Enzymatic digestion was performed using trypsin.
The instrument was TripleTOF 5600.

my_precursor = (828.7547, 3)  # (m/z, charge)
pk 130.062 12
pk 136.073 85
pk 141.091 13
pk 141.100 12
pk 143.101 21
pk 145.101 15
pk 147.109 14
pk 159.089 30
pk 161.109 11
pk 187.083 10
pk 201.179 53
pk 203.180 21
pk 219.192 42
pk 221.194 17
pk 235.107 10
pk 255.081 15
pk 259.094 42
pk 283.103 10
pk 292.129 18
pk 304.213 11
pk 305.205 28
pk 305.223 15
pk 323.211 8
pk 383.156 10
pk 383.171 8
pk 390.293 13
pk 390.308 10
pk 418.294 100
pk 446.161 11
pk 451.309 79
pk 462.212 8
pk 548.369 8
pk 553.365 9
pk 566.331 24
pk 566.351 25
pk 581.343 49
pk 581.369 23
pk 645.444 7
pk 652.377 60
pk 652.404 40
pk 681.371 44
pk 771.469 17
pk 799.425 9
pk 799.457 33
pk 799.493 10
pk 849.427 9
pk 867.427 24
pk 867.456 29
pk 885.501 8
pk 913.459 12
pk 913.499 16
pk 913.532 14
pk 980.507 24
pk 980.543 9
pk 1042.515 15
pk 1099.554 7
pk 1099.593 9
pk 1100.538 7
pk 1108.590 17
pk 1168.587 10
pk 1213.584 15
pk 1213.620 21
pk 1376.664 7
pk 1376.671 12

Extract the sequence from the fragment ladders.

Precursor at m/z 828.7547 and 3+, hence neutral mass 2483.242 Da.

y-ion ladder, read starting at the C-terminus, from H2O plus a proton (19.018):
y2 566.351: +547.333 = possibly D + K(+304.21)
y3 681.371: +115.020 = D
y4 867.456: +186.085 = W
y5 980.543: +113.087 = L/I
y6 1108.590: +128.047 = Q
Last y ion to MH+: 1375.66 = a gap of unknown composition

Start at 1.007 (a proton) and follow the b series from the N-terminus:
b1 418.294: +417.287 = L/I with the terminal +304.21
b2 581.369: +163.075 = Y
b3 652.404: +71.035 = A
b4 799.457: +147.053 = F
b5 913.499: +114.042 = N
b7 1099.554: +186.055 = possibly A + D, or E + G
b9 1376.671: +277.117 = possibly N + Y

The steps fix (itraq8)-LYAFN<gap 186.055><gap 277.117>QLWD<gap 547.333>, where a mass stands for residues that they leave open. Mass does not tell L from I, so L stands for either.

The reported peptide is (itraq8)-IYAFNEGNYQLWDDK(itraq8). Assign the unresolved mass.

186.055 = EG (calculated 186.064)
277.117 = NY (calculated 277.106)
547.333 = DK(itraq8) (calculated 547.327)
Total: 2483.258 Da calculated, 2483.242 Da from the precursor.

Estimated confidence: 99%
Labelled peaks: 136.07: immonium Y, 159.09: immonium W, 390.31: a1, 418.29: b1, 553.37: a2, 566.35: y2, 581.37: b2, 652.40: b3, 681.37: y3, 771.47: a4, 799.46: b4, 849.43: y4-H2O, 867.46: y4, 913.50: b5, 980.54: y5, 1099.55: b7, 1108.59: y6, 1213.62: b8, 1376.67: b9